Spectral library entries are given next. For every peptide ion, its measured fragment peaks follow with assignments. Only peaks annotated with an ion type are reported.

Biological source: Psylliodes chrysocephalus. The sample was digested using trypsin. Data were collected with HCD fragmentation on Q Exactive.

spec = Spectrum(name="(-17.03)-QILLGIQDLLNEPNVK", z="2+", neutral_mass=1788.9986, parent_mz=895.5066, msms=[(1339.721, 38, "y12"), (1282.688, 11, "y11"), (1169.615, 53, "y10"), (1152.593, 25, "y10-17"), (1151.593, 6, "y10-18"), (1041.555, 34, "y9"), (926.527, 20, "y8"), (813.448, 29, "y7"), (700.363, 38, "y6"), (683.341, 8, "y6-17"), (621.400, 17, "b6"), (593.397, 10, "a6"), (586.320, 20, "y5"), (576.305, 8, "y10-18^2+"), (568.311, 12, "y5-18"), (508.314, 91, "b5"), (480.318, 10, "a5"), (470.261, 13, "IQDL internal"), (457.277, 100, "y4"), (451.291, 51, "b4"), (423.297, 19, "a4"), (414.198, 15, "GIQD internal"), (357.177, 41, "IQD internal"), (338.207, 57, "b3"), (311.172, 15, "PNV internal"), (310.211, 7, "a3"), (299.171, 7, "GIQ internal"), (284.195, 10, "LLG internal"), (244.094, 12, "QD internal"), (242.149, 8, "IQ internal"), (229.118, 8, "DL internal"), (228.135, 7, "LN internal"), (227.175, 6, "IL internal"), (212.103, 10, "PN internal"), (199.180, 7, "IL-28 internal"), (197.128, 9, "a2"), (171.113, 12, "LG internal"), (147.112, 17, "y1"), (143.118, 12, "LG-28 internal"), (130.086, 8, "y1-17"), (129.102, 8, "y1-18")])
Confidence in the match: 99%

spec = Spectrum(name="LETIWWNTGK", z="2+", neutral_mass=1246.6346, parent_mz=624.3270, msms=[(1134.553, 8, "y9"), (1005.515, 42, "y8"), (904.468, 20, "y7"), (791.383, 80, "y6"), (615.320, 7, "precursor-18^2+"), (605.305, 40, "y5"), (419.225, 34, "y4"), (401.216, 9, "y4-18"), (344.181, 39, "b3"), (326.171, 35, "b3-18"), (305.181, 18, "y3"), (243.134, 87, "b2"), (231.097, 12, "ET internal"), (215.139, 100, "a2"), (213.087, 10, "ET-18 internal"), (204.134, 14, "y2"), (159.091, 27, "Imm-W"), (147.113, 18, "y1"), (130.086, 9, "y1-17"), (129.102, 39, "y1-18"), (102.055, 16, "Imm-E")])
Confidence in the match: 99%

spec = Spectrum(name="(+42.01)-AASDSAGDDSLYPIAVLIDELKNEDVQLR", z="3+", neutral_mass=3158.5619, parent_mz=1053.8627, msms=[(1965.101, 35, "y17"), (1754.967, 13, "y15"), (1683.929, 14, "y14"), (1584.859, 29, "y13"), (1471.776, 21, "y12"), (1387.720, 20, "y25^2+ M+1"), (1387.219, 10, "y25^2+"), (1358.692, 25, "y11"), (1343.700, 16, "y24^2+"), (1308.182, 56, "y23^2+"), (1299.678, 8, "y23-17^2+"), (1279.671, 13, "y22^2+"), (1243.665, 15, "y10"), (1222.163, 19, "y21^2+"), (1164.655, 24, "y20^2+"), (1121.133, 16, "y19^2+"), (1114.622, 9, "y9"), (1064.588, 70, "y18^2+"), (1001.538, 14, "y8"), (983.056, 100, "y17^2+"), (877.987, 9, "y15^2+"), (873.445, 17, "y7"), (842.468, 5, "y14^2+"), (792.931, 10, "y13^2+"), (630.359, 6, "y5"), (545.223, 8, "b6"), (527.210, 45, "b6-18"), (515.330, 25, "y4"), (494.334, 7, "PIAVL internal"), (474.183, 29, "b5"), (456.172, 57, "b5-18"), (416.261, 6, "y3"), (387.150, 22, "b4"), (381.250, 10, "PIAV internal"), (369.140, 25, "b4-18"), (361.135, 11, "ASDS internal"), (331.125, 5, "DSAG internal"), (290.098, 12, "SDS internal"), (282.181, 9, "PIA internal"), (274.103, 20, "ASD internal"), (272.124, 26, "b3"), (272.088, 19, "SDS-18 internal"), (256.093, 30, "ASD-18 internal"), (254.113, 8, "b3-18"), (244.129, 7, "a3")])
Confidence in the match: 99%